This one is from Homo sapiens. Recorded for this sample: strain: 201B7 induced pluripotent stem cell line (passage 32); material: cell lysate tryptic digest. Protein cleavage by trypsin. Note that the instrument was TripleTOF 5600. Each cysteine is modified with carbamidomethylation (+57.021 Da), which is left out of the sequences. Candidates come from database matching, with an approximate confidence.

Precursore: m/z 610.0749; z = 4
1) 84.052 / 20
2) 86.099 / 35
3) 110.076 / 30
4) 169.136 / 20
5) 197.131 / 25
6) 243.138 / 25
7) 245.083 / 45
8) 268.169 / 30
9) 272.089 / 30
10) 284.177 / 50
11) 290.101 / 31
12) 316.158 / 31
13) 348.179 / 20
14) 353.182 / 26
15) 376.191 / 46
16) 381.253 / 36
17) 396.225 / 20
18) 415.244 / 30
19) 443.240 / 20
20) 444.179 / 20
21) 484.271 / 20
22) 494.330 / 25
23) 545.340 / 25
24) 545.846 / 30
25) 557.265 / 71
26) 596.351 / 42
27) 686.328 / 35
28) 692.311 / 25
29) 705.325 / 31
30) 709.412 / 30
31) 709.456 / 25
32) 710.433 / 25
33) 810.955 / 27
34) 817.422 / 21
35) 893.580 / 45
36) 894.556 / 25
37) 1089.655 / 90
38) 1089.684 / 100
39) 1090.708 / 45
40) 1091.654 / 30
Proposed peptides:
- QAFLDELESSDLPVALLLAQHK, toss-up
What each peak is: 284.177 y2; 596.351 y5; 1089.684 y10; 545.340 y10 2+; 810.955 y15 2+; 817.422 b7; 557.265 b5-H2O; 686.328 b6-H2O; 268.169 int PVA; 272.089 int SSD-H2O; 290.101 int SSD; 376.191 int FLD; 381.253 int LPVA; 545.846 y10 2+ 13C